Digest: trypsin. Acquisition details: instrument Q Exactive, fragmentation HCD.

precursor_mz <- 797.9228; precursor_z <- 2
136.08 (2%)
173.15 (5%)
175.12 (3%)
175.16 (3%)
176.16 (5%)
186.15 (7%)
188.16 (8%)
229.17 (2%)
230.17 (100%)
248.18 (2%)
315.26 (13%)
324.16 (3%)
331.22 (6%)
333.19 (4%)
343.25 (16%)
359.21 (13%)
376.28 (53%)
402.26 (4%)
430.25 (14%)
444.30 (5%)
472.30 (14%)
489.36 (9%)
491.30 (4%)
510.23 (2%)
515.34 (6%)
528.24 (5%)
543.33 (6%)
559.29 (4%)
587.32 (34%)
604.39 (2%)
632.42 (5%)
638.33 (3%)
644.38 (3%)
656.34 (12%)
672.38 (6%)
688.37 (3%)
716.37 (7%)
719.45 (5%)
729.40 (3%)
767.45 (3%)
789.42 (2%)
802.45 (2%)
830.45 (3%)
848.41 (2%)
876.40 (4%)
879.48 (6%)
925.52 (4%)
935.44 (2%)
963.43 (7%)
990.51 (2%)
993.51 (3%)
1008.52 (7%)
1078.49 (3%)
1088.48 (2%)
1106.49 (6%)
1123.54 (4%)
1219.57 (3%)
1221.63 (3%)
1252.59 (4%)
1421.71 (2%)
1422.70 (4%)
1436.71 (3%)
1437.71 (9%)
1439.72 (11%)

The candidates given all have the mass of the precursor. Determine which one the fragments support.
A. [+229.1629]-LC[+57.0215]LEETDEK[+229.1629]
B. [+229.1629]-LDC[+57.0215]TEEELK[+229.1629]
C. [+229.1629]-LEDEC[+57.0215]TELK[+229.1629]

The answer is C. Matched b and y ions: 4 for A, 7 for B and 14 for C.

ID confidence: 99%
Fragment annotation:
ion	m/z
intact tag	230.17
a1	315.26
b1	343.25
y1	376.28
a2	444.30
b2	472.30
y2	489.36
b3	587.32
a4	688.37
b4	716.37
y4	719.45
a5	848.41
b5	876.40
y5	879.48
y6-H2O	990.51
y6	1008.52
a7	1078.49
b7-H2O	1088.48
b7	1106.49
y7	1123.54
b8	1219.57
y8	1252.59